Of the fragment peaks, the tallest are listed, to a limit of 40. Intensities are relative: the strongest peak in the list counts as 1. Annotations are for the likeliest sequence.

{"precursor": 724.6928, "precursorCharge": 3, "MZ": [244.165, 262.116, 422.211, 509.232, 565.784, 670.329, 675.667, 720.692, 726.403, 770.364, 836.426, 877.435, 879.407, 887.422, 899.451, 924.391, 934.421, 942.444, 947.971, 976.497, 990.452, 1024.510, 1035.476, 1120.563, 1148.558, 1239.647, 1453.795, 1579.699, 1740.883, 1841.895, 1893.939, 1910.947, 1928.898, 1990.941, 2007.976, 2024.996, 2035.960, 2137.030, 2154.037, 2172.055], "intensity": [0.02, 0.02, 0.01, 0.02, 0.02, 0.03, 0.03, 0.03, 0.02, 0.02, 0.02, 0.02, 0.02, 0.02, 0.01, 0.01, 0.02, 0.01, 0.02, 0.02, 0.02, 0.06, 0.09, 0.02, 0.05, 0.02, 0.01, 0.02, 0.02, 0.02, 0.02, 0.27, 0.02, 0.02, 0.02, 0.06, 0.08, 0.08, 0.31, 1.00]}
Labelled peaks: y2+ = 244.165 | y7+ = 877.435 | y8+ = 1024.510 | y17+ = 1910.947 | y18+ = 2024.996 | y18+++ = 675.667 | b2+ = 262.116 | b9+ = 934.421 | b10+ = 1035.476 | b11+ = 1148.558 | b16+ = 1841.895 | b17+ = 1928.898 | y9-NH3+ = 1120.563 | y17-NH3+ = 1893.939 | b10-H2O++ = 509.232 | b11-H2O++ = 565.784 | precursor+ = 2172.055 | internal-GHIN = 422.211
Sequences that fit:
* FNGGGHINHTIFW[Dioxidation]TNLSPK	35%
* other	65%

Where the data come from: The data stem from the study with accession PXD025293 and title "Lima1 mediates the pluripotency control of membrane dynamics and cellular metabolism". The sample under study is from Mus musculus. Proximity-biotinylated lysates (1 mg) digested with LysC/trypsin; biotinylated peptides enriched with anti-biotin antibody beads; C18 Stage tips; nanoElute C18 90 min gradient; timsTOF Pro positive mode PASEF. Sample details: treatment: proximity-dependent biotinylation of Lima1 interactors; extract: anti-biotin antibody enrichment of biotinylated peptides. Digestion of the proteins employed trypsin. Measured on timsTOF Pro. Note that fragments of known charge are reported as if singly charged.